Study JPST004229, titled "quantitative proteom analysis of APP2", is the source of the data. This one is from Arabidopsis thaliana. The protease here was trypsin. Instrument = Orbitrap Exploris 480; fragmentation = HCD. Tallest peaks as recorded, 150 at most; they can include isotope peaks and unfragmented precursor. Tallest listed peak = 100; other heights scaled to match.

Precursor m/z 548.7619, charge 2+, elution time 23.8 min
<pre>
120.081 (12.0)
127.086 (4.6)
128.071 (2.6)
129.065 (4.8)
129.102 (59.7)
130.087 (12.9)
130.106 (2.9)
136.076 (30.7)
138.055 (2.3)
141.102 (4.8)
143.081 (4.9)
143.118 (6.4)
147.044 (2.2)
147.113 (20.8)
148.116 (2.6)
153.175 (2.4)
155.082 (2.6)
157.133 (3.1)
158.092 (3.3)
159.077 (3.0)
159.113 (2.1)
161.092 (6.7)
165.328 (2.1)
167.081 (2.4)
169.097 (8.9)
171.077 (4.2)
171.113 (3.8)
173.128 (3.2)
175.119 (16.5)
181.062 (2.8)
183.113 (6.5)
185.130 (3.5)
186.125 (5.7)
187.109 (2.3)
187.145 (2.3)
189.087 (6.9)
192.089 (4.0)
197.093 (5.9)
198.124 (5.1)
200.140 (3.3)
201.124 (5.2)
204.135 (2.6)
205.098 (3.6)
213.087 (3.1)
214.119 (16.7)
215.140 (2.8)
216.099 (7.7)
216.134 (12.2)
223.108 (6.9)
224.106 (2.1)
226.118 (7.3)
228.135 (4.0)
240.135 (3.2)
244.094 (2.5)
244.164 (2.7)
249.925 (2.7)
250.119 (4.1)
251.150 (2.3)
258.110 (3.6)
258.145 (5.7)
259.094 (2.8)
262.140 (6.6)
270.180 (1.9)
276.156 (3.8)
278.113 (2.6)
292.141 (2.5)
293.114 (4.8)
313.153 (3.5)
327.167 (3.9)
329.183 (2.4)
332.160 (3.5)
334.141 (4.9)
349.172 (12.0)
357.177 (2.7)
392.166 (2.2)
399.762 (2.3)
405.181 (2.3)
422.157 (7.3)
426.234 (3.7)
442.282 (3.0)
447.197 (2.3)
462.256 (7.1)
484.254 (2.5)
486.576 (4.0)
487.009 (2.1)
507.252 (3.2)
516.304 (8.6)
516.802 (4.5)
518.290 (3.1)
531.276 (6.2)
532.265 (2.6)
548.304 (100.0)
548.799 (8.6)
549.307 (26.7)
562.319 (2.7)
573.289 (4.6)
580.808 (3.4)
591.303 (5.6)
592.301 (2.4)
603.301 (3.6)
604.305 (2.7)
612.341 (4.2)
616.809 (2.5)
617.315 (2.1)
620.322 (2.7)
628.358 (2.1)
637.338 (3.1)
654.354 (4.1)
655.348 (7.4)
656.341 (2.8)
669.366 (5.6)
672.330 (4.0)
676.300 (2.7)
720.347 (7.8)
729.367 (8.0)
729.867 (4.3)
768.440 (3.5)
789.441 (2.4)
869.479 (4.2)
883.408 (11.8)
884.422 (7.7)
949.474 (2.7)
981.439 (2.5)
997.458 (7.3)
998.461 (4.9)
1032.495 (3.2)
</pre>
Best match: VNYEEISKD
Posterior probability: 0.99
Molecular formula: C47H73N11O19; Calculated mass: 1095.5084 Da; Precursor error: +0.8 ppm; Intensity explained: 17%; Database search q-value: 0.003; Observed mass: 1095.509 Da; Specificity: one end was not made by the enzyme
Ion assignments: 136.08 = Imm-Y; 186.13 = a2; 197.09 = b2-NH3; 214.12 = b2; 262.14 = y2; 349.17 = y3; 422.16 = int. YEE; 462.26 = y4; 573.29 = y5-H2O; 591.30 = y5; 592.30 = y5 M+1; 720.35 = y6; 883.41 = y7; 997.46 = y8; 998.46 = y8 M+1